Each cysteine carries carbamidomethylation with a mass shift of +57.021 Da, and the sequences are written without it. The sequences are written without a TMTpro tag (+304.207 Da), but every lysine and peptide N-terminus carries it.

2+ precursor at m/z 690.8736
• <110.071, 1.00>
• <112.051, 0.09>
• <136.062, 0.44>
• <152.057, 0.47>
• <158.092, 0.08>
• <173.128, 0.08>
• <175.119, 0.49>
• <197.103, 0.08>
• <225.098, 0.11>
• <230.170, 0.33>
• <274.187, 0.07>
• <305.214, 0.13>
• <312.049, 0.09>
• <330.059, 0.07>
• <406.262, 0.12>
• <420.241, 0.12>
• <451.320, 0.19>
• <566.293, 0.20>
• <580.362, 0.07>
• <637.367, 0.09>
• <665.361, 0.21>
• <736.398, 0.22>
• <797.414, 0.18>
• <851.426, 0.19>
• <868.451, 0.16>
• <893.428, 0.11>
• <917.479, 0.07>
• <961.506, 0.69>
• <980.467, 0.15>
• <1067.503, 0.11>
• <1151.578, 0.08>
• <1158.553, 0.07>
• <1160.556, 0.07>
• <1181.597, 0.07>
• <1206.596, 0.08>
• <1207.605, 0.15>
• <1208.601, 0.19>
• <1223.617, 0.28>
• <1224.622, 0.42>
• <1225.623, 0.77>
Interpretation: DGGGTNSITVR
Est. probability: 0.90
Modifications: only the fixed ones | Chemical formula: C50[13C]7H98N16[15N]2O21 | Monoisotopic mass: 1379.7329 Da | Mass error: -0.2 ppm | Source protein: Multidrug resistance-associated protein 1 (ABCC1, P33527) | Organism: Homo sapiens | Order not shown by the fragments: G2-S7, I8-T9
Peak identities:
| m/z | ion |
|---|---|
| 175.119 | y1 |
| 274.187 | y2 |
| 961.506 | y10 |
| 420.241 | b1 |
| 893.428 | b7 |
| 158.092 | y1-NH3 |
| 305.214 | tag ion |
Likely interfering peptide: TCVADESHAGCEK, charge 3, m/z 691.34; its peaks: y1 451.320, b2 566.293, y2 580.362, b3 665.361, b4 736.398, y4 797.414, b5 851.426, y5 868.451, b6 980.467, b7 1067.503

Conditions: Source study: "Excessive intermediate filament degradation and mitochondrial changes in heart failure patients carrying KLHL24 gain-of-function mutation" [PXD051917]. Organism: Homo sapiens. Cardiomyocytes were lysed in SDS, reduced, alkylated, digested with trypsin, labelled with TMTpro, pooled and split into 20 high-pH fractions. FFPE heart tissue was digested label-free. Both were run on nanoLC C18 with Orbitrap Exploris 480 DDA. enzyme=trypsin. MS/MS on Orbitrap Exploris 480, fragmentation by HCD.